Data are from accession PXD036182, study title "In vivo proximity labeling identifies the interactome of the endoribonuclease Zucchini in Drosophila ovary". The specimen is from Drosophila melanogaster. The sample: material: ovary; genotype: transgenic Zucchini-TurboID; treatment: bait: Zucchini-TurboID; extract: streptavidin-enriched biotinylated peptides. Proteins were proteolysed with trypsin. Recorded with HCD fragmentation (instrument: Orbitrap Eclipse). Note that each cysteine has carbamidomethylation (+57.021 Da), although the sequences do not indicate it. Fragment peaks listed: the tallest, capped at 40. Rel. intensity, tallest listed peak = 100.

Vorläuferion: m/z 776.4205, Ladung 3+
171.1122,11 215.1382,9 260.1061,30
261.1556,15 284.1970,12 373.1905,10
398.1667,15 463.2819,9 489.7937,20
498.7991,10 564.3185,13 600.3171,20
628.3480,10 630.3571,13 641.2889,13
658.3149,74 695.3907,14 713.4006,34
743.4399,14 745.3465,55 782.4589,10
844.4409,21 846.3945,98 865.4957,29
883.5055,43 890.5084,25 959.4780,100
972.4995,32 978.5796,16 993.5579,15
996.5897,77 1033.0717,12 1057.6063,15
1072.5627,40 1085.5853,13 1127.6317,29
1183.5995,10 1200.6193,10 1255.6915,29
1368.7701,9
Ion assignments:
959.4780,y9
846.3945,y8
996.5897,b10
658.3149,y6
745.3465,y7
883.5055,b9
1072.5627,y10
260.1061,internal MQ
865.4957,b9-H2O
1255.6915,b12
1127.6317,b11
600.3171,internal PKAMAT
489.7937,b10-H2O(2+)
978.5796,b10-H2O
398.1667,internal PNAD
261.1556,y2
641.2889,y6-NH3
564.3185,b11(2+)
284.1970,b3
171.1122,b2
373.1905,internal IMQ
628.3480,b12(2+)
1183.5995,y11-NH3
498.7991,b10(2+)
1200.6193,y11
782.4589,b8
215.1382,internal TI
1368.7701,b13
Interpretation: GILPKAMATIMQIITSPNADNK, 0.99
Modifications: none
Chemical formula: C101H175N27O31S2
Theoretical neutral mass: 2326.2389 Da
Precursor mass error: +0.3 ppm
Share of listed intensity explained: 79%
From protein: GH01576p (msk, Q86NK4)
Order not fixed by the main ion series: G1-I2, P4-A8, P17-D20, N21-K22